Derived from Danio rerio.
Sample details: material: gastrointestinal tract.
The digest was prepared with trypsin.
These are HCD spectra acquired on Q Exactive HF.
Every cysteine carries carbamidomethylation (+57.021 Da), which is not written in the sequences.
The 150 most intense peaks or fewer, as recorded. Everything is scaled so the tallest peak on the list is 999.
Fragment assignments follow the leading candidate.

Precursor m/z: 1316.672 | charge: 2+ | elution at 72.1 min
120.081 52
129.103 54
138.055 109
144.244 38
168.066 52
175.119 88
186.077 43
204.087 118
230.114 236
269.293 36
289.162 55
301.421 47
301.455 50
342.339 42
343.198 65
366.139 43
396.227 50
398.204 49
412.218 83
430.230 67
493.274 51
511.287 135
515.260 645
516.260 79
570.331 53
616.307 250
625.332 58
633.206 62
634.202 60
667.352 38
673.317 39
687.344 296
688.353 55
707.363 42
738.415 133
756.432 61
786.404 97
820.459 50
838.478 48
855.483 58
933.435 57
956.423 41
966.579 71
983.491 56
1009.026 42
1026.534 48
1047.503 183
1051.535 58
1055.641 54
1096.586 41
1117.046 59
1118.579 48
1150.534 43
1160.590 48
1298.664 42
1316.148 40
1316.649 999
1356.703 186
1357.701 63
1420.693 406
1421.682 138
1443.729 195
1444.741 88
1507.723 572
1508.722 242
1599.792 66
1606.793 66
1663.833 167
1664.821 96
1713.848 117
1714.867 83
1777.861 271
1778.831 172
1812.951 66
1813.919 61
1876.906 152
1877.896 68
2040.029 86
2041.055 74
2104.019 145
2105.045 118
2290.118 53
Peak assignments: 175.119 is y1; 289.162 is y2; 515.260 is y4; 616.307 is y5; 687.344 is y6; 786.404 is y7; 933.435 is y8; 1047.503 is y9; 1160.590 is y10; 1420.693 is y12; 1507.723 is y13; 1606.793 is y14; 1663.833 is y15; 1777.861 is y16; 1876.906 is y17; 2104.019 is y20; 2290.118 is y22; 230.114 is b2; 343.198 is b3; 430.230 is b4; 756.432 is b8; 855.483 is b9; 983.491 is y9-CH4SO; 1443.729 is y13-CH4SO; 1713.848 is y16-CH4SO; 412.218 is b4-H2O; 511.287 is b5-H2O; 625.332 is b7-H2O; 738.415 is b8-H2O; 838.478 is b9-NH3; 516.260 is y4 isotope; 688.353 is y6 isotope; 1444.741 is y13-CH4SO isotope; 1508.722 is y13 isotope; 1877.896 is y17 isotope
Best candidate: TQLSVGGLVNGVSPYINM[Oxidation]VATPENR
Match probability: 99%
PTMs: oxidation on M18; Chemical formula: C113H186N32O38S; Cleavages seen: 19 of 24; Protein match: chitinase (chia.1, Q7ZVF1); Position in protein: 93-117; Taxon: Danio rerio; Observed mass: 2631.329 Da; Order not shown by the fragments: T1-Q2, G6-L8, P14-Y15, P22-E23